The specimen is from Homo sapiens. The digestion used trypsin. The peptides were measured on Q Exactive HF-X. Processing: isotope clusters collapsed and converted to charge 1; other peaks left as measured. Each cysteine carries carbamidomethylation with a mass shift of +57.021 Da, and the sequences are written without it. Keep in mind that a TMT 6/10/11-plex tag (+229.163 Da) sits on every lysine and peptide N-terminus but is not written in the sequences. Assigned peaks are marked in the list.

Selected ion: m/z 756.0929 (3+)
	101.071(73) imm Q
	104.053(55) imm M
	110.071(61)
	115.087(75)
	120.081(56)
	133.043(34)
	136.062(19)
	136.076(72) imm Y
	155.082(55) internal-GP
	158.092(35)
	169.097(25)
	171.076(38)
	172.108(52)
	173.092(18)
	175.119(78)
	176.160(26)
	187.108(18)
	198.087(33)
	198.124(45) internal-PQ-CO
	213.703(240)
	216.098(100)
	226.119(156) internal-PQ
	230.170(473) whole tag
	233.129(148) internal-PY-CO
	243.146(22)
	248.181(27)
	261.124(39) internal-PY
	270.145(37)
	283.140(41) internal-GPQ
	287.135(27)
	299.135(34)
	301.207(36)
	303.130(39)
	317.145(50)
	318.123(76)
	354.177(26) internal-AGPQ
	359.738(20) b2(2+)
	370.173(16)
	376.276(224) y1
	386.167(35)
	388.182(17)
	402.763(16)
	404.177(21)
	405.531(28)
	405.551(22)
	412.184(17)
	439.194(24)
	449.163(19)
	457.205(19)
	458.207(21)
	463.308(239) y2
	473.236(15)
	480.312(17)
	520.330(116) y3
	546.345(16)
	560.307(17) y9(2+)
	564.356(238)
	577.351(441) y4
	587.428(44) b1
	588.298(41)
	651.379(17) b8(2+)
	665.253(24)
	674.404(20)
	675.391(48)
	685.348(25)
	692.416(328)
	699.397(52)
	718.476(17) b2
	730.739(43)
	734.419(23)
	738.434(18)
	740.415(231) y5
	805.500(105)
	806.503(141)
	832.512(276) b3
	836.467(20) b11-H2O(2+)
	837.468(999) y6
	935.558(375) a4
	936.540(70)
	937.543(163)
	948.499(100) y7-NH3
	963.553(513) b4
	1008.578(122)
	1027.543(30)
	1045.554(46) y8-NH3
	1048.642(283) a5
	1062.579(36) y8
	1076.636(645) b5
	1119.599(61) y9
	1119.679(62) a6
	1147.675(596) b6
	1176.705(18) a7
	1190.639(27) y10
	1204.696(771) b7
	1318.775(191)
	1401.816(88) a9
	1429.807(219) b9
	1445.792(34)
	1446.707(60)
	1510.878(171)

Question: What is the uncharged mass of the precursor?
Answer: 2265.257 Da, from (m/z − 1.00728) × 3.

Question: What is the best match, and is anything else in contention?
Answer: KMNMLAGPQPYGGSK
Match probability: 0.99
Other candidates: none found